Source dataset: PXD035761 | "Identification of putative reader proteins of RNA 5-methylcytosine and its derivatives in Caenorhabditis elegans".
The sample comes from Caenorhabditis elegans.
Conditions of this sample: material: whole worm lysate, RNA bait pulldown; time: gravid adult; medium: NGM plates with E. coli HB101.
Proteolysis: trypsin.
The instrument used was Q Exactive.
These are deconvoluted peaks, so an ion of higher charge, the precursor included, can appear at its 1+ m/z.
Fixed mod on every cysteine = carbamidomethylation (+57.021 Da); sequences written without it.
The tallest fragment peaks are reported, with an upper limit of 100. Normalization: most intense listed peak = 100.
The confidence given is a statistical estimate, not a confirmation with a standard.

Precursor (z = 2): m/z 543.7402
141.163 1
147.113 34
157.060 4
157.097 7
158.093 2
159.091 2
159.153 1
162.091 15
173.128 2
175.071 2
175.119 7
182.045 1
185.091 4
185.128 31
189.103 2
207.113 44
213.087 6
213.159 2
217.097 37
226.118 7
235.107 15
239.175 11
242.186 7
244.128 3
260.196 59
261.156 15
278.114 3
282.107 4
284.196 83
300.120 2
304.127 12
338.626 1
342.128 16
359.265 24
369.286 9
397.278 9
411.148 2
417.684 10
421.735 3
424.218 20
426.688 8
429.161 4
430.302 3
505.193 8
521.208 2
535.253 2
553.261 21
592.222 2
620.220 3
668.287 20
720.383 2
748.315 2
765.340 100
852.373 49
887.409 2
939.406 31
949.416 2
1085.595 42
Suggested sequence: FSSPDEYNK
Certainty: very high, 99%
Not ruled out: none close
Mods: none | Explained intensity: 59% | Bonds covered: 8 of 8 | From protein: Multifunctional protein pyr-1 (pyr-1, Q18990) | Taxon: Caenorhabditis elegans
Fragment ions: y6 765.340, y7 852.373, a2 207.113, b2-H2O 217.097, y1 147.113, y8 939.406, y4 553.261, y3 424.218, y5 668.287, int. PDE 342.128, y2 261.156, b2 235.107, b3-H2O 304.127, y7-H2O^2 417.684, int. PDEY 505.193, y7^2 426.688, int. SP-CO 157.097, int. PD 213.087, int. SPD-H2O 282.107, int. SPDE 429.161, int. SP 185.091, int. SS-H2O 157.060, y2-NH3 244.128, int. YN 278.114, y6-NH3 748.315, y4-H2O 535.253, int. SS 175.071, int. SPD 300.120